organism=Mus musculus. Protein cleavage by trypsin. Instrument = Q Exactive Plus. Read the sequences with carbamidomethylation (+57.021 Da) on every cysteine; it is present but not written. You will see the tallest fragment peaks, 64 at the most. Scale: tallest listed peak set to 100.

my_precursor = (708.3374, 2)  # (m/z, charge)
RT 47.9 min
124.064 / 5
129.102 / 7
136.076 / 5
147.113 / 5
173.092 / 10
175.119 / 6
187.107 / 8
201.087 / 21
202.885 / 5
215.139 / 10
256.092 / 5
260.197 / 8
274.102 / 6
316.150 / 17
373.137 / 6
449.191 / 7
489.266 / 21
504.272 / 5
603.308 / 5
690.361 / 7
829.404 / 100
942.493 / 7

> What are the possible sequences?
AEGDTLPENPSGTK [near certain, 99%]

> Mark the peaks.
* 829.404 = y8
* 201.087 = b2
* 489.266 = y5
* 173.092 = a2
* 215.139 = internal TL
* 129.102 = y1-H2O
* 942.493 = y9
* 373.137 = b4
* 274.102 = internal GDT
* 603.308 = y6
* 256.092 = internal GDT-H2O
* 147.113 = y1

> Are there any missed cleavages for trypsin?
None were missed.

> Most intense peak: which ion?
m/z 829.404 is identified as y8, representing the last 8 residues (PENPSGTK), charge 1+.

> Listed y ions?
y1, y5, y6, y8 and y9.